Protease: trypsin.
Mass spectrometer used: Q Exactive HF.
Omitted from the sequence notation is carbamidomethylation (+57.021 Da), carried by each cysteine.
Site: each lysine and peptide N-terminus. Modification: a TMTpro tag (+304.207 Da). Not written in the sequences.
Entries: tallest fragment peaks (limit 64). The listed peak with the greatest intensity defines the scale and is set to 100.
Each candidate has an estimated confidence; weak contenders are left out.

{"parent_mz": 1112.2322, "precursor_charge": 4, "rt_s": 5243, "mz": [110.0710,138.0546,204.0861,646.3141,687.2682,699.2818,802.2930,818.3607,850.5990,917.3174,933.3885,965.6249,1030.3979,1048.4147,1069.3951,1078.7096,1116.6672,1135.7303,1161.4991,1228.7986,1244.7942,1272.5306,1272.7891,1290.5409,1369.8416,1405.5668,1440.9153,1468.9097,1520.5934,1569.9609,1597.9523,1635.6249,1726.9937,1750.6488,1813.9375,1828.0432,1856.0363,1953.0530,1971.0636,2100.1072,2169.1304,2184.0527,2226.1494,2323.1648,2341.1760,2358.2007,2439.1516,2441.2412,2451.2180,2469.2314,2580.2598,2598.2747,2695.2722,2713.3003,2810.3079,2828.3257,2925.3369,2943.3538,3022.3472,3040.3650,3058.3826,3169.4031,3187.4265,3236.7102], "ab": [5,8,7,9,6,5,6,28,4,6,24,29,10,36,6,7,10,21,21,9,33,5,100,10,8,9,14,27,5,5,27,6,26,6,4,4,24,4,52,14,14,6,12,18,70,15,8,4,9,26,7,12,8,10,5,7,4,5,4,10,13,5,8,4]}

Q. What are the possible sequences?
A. {"LKDLGHPVEEEDES(ph)GDQEDDDDELDDGDRDQDI": 0.99}

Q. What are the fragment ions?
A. 646.3141 [y5] | 818.3607 [y7] | 933.3885 [y8] | 1048.4147 [y9] | 1161.4991 [y10] | 1290.5409 [y11] | 1405.5668 [y12] | 1520.5934 [y13] | 1635.6249 [y14] | 1750.6488 [y15] | 850.5990 [b2] | 965.6249 [b3] | 1078.7096 [b4] | 1135.7303 [b5] | 1272.7891 [b6] | 1369.8416 [b7] | 1468.9097 [b8] | 1597.9523 [b9] | 1726.9937 [b10] | 1856.0363 [b11] | 1971.0636 [b12] | 2100.1072 [b13] | 2439.1516 [b16] | 1030.3979 [y9-H2O] | 1272.5306 [y11-H2O] | 1953.0530 [b12-H2O] | 2169.1304 [b14-H3PO4] | 2226.1494 [b15-H3PO4] | 2341.1760 [b16-H3PO4] | 2469.2314 [b17-H3PO4] | 2598.2747 [b18-H3PO4] | 2713.3003 [b19-H3PO4] | 2828.3257 [b20-H3PO4] | 2943.3538 [b21-H3PO4] | 3058.3826 [b22-H3PO4] | 3187.4265 [b23-H3PO4] | 1244.7942 [a6] | 1440.9153 [a8] | 1569.9609 [a9] | 1828.0432 [a11] | 699.2818 [int PVEEED] | 110.0710 [imm. H]

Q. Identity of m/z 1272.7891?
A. The peak at m/z 1272.7891 belongs to b6, i.e. the first 6 residues (LKDLGH), charge 1+.

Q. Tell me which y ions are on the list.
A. y5, y7, y8, y9, y10, y11, y12, y13, y14 and y15.

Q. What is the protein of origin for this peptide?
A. General vesicular transport factor p115 (Uso1, P41542), residues 927 to 959.